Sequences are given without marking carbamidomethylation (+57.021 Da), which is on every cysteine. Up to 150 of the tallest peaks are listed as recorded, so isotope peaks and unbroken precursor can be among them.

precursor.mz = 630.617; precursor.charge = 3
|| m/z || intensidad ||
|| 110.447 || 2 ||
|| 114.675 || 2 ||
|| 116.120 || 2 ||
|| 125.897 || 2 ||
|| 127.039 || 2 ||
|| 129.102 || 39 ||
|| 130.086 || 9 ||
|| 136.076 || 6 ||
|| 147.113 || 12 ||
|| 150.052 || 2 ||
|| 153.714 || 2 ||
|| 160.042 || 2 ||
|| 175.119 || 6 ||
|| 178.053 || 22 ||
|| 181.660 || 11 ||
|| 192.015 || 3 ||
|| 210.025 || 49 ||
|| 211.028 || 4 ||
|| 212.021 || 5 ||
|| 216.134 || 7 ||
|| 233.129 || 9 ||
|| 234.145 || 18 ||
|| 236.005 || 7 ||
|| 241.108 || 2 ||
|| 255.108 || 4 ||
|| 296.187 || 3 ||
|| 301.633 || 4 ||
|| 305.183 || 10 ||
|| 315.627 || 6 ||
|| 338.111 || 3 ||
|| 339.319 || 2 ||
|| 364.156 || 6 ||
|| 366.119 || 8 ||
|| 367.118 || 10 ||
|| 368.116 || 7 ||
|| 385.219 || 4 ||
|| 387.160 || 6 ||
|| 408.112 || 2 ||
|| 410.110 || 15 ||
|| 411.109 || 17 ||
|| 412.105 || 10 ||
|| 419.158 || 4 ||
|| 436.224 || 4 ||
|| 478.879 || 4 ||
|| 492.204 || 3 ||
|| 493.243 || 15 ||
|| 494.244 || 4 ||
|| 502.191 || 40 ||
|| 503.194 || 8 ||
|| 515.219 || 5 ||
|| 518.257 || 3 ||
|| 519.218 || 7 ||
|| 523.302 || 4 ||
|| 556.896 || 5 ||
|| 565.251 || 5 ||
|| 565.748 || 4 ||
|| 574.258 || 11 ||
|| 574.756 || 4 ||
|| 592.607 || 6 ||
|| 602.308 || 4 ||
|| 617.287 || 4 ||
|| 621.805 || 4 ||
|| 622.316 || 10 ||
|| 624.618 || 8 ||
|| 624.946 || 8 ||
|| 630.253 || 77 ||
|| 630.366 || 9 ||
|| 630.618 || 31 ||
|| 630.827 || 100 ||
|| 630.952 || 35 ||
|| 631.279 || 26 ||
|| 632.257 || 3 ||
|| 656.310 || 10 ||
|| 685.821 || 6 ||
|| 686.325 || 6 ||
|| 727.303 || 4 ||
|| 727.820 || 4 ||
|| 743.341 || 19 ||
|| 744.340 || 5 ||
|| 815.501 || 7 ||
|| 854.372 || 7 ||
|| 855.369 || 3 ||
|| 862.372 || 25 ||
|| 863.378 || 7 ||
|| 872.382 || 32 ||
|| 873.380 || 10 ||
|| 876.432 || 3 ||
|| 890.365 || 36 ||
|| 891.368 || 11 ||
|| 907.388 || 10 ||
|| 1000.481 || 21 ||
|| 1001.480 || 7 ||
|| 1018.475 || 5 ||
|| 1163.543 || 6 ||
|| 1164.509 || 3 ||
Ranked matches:
* DRDDQPYKESYGMASK, probability 0.99
Modifications: none
Share of listed intensity explained: 50%
Backbone bonds with an ion: 13 of 15
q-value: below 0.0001
Protein: GMP reductase (guaB1, P9WKI3)
Organism: Mycobacterium tuberculosis
Neutral mass: 1888.829 Da
Residues whose order the peaks leave open: D1-D3
Peak labels:
* 147.11 = y1 +K
* 234.15 = y2 +S
* 305.18 = y3 +A
* 436.22 = y4 +M
* 493.24 = y5 +G
* 656.31 = y6 +Y
* 743.34 = y7 +S
* 872.38 = y8 +E
* 1000.48 = y9 +K
* 1163.54 = y10 +Y
* 387.16 = b3 +DRD
* 502.19 = b4 +D
* 315.63 = b5^2 +Q
* 727.30 = b6 +P
* 364.16 = b6^2
* 890.37 = b7 +Y
* 574.26 = b9^2 +KE
* 727.82 = b12^2 +SYG
* 129.10 = y1-H2O
* 130.09 = y1-NH3
* 216.13 = y2-H2O
* 854.37 = y8-H2O
* 685.82 = y12-H2O^2
* 686.33 = y12-NH3^2
* 255.11 = b2-NH3
* 565.25 = b9-H2O^2
* 862.37 = a7
* 624.62 = p-H2O^3
* 630.62 = p^3
* 515.22 = internal-RDDQ
* 136.08 = imm Y
* 494.24 = y5 M+1
* 503.19 = b4 M+1
* 565.75 = b9-H2O^2 M+1
* 574.76 = b9^2 M+1
* 630.95 = p^3 M+1
* 744.34 = y7 M+1
* 855.37 = y8-H2O M+1
* 863.38 = a7 M+1
* 873.38 = y8 M+1
* 891.37 = b7 M+1
* 1001.48 = y9 M+1

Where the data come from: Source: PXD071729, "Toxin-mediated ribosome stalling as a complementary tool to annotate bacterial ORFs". organism=Mycobacterium tuberculosis H37Rv. Proteins were cut into peptides with trypsin. Recorded on Orbitrap Eclipse.